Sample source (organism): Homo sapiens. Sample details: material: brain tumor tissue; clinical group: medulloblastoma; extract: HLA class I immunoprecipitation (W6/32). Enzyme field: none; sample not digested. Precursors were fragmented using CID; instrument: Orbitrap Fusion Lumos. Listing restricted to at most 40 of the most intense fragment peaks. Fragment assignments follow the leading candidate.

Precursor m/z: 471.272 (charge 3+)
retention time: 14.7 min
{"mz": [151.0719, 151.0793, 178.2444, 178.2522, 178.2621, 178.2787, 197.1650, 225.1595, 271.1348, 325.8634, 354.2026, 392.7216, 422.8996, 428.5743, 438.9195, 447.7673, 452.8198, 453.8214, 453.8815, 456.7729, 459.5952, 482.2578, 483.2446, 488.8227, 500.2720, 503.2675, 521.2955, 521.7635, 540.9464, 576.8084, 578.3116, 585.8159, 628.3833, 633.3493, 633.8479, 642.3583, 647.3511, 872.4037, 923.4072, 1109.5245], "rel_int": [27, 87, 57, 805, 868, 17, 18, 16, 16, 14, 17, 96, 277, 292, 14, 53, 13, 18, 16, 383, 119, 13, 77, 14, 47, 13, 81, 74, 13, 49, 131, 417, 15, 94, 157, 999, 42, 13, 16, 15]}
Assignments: {"b2-17": 225.1595, "b3-17": 354.2026, "b6(2+)": 392.7216, "y10(3+)": 428.5743, "y7-18(2+)": 447.7673, "y7(2+)": 456.7729, "b4-18": 482.2578, "b4-17": 483.2446, "b4": 500.2720, "y8(2+)": 521.2955, "y9-18(2+)": 576.8084, "y9(2+)": 585.8159, "y5": 628.3833, "b10(2+)": 633.3493, "y10-17(2+)": 633.8479, "y10(2+)": 642.3583}
Putative peptide: KLEEQRPERVK (confidence 0.99)
Mods: none | Chemical formula: C60H106N20O19 | Calculated monoisotopic mass: 1410.7943 Da | Backbone bonds with an ion: 6 of 10 | Observed mass: 1410.794 Da | Residues the ladder does not order: Q5-R6, P7-V10